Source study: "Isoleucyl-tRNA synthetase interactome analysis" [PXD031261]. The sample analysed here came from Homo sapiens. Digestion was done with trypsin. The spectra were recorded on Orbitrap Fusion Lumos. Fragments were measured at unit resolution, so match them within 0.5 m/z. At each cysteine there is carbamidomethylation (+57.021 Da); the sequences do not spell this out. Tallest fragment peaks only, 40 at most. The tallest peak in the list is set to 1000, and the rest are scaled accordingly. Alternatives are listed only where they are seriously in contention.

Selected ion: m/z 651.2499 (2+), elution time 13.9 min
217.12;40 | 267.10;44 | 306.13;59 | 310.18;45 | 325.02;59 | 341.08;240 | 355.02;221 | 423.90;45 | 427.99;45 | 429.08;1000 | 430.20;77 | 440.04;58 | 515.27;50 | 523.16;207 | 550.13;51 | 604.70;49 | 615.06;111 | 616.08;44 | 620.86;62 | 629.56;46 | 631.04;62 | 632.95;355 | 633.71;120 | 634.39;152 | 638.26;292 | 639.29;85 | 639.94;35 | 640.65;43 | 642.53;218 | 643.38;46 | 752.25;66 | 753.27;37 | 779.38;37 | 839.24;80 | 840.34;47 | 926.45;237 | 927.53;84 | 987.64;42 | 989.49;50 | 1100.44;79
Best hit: IDM(+15.99)SSNN(+0.98)GCMR 99%
Mods: oxidation on M3 and deamidation on N7 | Formula: C47H80N16O21S3 | Mass error: +0.5 ppm | Intensity explained: 32% | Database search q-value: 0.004 | Taxon: Homo sapiens | Precursor neutral mass: 1300.485 Da
Fragment assignments: 306.13: y2, 523.16: y4, 550.13: b5, 638.26: y5, 639.29: y5 iso1, 642.53: prec-H2O++, 752.25: y6, 753.27: y6 iso1, 779.38: b7, 839.24: y7, 840.34: y7 iso1, 926.45: y8, 927.53: y8 iso1